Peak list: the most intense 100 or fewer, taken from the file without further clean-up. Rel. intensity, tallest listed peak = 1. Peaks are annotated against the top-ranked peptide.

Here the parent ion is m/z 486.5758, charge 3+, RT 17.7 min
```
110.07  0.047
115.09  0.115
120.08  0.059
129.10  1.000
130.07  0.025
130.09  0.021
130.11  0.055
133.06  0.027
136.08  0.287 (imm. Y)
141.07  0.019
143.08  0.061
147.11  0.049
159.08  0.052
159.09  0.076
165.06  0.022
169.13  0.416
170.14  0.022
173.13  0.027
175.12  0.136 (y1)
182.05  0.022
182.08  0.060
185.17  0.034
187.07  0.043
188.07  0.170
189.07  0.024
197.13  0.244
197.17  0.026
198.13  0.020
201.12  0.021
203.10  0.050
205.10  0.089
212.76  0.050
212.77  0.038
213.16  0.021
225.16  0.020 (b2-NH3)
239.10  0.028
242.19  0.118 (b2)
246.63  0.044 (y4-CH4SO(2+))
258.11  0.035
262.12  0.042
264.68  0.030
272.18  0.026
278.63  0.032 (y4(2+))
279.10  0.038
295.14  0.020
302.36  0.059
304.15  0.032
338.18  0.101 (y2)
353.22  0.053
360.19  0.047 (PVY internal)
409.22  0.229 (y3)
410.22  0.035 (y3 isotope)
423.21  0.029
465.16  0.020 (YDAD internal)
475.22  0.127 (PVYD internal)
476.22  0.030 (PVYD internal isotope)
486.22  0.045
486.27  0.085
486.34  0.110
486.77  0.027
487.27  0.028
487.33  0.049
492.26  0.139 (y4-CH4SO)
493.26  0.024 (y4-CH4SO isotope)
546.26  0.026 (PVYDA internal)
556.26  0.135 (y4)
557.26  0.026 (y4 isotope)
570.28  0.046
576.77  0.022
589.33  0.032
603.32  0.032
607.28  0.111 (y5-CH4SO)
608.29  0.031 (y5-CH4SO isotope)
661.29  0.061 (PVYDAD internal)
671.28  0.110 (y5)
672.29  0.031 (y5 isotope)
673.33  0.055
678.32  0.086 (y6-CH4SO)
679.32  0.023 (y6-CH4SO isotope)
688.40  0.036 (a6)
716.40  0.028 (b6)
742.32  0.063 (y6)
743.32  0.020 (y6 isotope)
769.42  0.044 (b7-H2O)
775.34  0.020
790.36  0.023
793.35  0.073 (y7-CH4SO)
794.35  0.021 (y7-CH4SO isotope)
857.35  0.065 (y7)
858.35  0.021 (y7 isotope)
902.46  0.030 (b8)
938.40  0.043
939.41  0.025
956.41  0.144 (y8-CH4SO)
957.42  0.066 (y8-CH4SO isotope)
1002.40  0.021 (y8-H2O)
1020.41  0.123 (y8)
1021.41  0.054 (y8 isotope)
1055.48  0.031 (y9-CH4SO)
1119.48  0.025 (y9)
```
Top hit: LKPVYDADM(ox)AYR
Conf.: 0.98
Elemental formula: C65H100N16O20S
Theoretical neutral mass: 1456.7021 Da
Precursor mass error: +2.4 ppm
Matched intensity: 42%
Backbone bonds with an ion: 10 of 11
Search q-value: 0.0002
Cleavage: one end was not made by the enzyme
Residues the ladder does not order: L1-K2

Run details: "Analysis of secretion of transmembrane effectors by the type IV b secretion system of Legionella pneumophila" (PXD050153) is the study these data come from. Sampled organism(s): Legionella pneumophila. Protease: trypsin. Acquisition details: instrument Q Exactive, fragmentation HCD.